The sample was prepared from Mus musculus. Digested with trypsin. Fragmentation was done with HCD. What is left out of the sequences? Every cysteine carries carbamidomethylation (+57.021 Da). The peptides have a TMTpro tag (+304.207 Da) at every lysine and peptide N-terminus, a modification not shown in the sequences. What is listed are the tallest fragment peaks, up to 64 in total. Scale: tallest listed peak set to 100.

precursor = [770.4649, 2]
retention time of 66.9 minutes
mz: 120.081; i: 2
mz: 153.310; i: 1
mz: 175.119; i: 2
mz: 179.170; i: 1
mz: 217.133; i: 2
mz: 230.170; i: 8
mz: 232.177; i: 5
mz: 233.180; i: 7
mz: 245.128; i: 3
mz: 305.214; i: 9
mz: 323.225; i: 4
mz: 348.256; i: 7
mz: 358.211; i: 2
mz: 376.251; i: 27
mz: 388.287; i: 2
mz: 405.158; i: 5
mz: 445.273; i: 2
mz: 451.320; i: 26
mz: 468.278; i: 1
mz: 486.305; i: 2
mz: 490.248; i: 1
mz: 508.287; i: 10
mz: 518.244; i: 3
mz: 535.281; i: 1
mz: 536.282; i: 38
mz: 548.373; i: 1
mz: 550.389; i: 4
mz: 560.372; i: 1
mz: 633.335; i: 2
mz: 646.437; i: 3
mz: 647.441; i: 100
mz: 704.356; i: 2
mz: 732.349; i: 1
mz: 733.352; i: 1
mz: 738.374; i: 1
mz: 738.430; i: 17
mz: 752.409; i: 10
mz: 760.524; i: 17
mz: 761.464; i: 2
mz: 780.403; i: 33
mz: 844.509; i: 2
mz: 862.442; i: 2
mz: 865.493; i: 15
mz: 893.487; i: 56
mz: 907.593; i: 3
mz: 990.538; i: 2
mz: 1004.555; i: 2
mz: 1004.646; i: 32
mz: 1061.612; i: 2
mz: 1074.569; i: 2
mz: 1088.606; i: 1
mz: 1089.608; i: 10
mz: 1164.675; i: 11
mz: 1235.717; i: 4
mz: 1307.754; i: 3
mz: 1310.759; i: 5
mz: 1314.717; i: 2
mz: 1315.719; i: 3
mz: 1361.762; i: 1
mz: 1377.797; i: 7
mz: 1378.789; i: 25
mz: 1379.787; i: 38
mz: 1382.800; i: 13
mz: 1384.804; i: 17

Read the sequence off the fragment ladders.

The precursor's neutral mass is 1538.915 Da, given m/z 770.4649 and charge 2+.

The y series is read from the C-terminus and starts from water plus a proton (19.018):
y1 451.320: +432.302 = K(+304.21)
y2 550.389: +99.069 = V
y3 647.441: +97.052 = P
y4 760.524: +113.083 = L/I
y5 907.593: +147.069 = F
y6 1004.646: +97.053 = P
y7 1164.675: +160.029 = C(+57.02)
What is left from the last y ion to MH+: 375.25 = A with the terminal +304.21

b ladder (N-terminus first), start = proton (1.007):
b1 376.251: +375.244 = A with the terminal +304.21
b2 536.282: +160.031 = C(+57.02)
b3 633.335: +97.053 = P
b4 780.403: +147.068 = F
b5 893.487: +113.084 = L/I
b6 990.538: +97.051 = P
b7 1089.608: +99.070 = V
Mass difference, last b ion to MH+ minus H2O: 432.30 = K(+304.21)

Match: ACPFLPVK, calculated mass 1538.914 Da. The masses do not tell L from I, so that choice is not read from the ladders.

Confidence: 99%
Matched peaks: 120.081 imm. F, 217.133 internal-PF-CO, 245.128 internal-PF, 305.214 whole tag, 348.256 a1, 358.211 internal-PFL, 376.251 b1, 405.158 internal-CPF, 451.320 y1, 508.287 a2, 518.244 internal-CPFL, 536.282 b2, 550.389 y2, 633.335 b3, 647.441 y3, 752.409 a4, 760.524 y4, 761.464 precursor-H2O 2+, 780.403 b4, 865.493 a5, 893.487 b5, 907.593 y5, 990.538 b6, 1004.646 y6, 1061.612 a7, 1089.608 b7, 1164.675 y7